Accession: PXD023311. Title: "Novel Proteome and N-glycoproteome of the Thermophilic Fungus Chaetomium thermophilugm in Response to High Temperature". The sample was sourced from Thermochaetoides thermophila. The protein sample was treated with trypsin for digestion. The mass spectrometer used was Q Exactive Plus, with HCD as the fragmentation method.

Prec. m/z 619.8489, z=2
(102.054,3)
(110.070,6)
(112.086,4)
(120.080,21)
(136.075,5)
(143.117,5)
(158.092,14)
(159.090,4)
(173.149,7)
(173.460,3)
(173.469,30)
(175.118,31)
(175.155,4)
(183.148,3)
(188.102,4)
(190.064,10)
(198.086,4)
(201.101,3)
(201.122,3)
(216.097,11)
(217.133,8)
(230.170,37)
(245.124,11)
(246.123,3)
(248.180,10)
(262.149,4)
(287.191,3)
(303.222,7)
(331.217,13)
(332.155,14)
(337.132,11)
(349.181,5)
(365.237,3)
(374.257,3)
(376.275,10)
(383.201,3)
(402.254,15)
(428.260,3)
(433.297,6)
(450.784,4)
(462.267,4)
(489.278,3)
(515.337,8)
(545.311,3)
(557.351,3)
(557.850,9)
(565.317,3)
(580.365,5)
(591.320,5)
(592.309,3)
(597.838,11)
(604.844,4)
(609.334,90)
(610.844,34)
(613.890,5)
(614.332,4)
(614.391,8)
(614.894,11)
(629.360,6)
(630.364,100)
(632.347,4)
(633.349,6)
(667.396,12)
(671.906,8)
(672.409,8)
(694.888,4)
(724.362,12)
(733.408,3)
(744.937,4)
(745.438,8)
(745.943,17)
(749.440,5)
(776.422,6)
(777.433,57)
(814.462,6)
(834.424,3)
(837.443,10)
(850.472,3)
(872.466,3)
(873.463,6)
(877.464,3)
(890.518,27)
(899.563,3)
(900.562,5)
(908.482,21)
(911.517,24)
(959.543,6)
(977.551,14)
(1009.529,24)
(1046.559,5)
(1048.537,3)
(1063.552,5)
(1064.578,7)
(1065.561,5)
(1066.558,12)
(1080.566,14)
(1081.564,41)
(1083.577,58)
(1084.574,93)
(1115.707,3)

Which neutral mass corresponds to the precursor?
Using (m/z − 1.00728) × 2, the mass is 1237.683 Da.

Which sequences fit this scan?
[+229.1629]-TALDFLSSR (0.99)

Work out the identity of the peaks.
630.364 b4; 609.334 y5; 777.433 b5; 230.170 tag ion; 610.844 precursor-H2O++; 175.118 y1; 890.518 b6; 908.482 y8; 120.080 imm F; 402.254 b2; 158.092 y1-NH3; 332.155 y3-NH3; 977.551 b7; 331.217 b1; 724.362 y6; 245.124 y2-NH3; 837.443 y7; 515.337 b3; 303.222 a1; 1064.578 b8; 959.543 b7-H2O; 1046.559 b8-H2O; 749.440 a5; 591.320 y5-H2O; 349.181 y3; 112.086 imm R-NH3; 262.149 y2; 462.267 y4; 374.257 a2; 201.122 int. LS; 592.309 y5-NH3